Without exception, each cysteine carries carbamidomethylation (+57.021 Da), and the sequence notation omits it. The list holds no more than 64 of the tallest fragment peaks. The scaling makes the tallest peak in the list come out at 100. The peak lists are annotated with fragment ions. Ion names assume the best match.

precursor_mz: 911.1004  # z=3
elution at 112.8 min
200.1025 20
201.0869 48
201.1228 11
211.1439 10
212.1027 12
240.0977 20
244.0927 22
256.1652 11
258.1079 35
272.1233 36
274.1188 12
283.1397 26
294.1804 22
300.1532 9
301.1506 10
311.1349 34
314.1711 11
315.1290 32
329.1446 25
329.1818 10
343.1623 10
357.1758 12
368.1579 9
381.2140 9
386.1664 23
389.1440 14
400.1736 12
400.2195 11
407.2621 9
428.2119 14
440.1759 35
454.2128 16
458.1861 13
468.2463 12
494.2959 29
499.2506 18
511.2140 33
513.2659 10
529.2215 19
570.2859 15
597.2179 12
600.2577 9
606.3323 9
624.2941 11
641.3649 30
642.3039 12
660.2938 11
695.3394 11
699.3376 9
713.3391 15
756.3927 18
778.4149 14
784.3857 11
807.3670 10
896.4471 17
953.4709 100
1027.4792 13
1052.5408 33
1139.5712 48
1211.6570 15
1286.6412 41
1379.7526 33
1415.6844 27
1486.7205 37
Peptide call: unassigned

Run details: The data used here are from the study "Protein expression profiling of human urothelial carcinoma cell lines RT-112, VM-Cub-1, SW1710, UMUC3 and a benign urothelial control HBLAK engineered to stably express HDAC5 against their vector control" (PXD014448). The sample is from Homo sapiens. The study examines how stable lentiviral overexpression of HDAC5 changes the proteome of four urothelial carcinoma cell lines (RT112, VM-Cub-1, SW1710, UM-UC-3), each compared with its vector-only control. A benign immortalized urothelial cell line (HBLAK) with vector only was included as a non-cancerous reference. The sample: strain: HBLAK; material: cultured cells; genotype: empty vector control; health: benign urothelial; medium: CnT-Prime epithelial culture medium. Proteolysis: trypsin. Spectra from Q Exactive, fragmentation method HCD.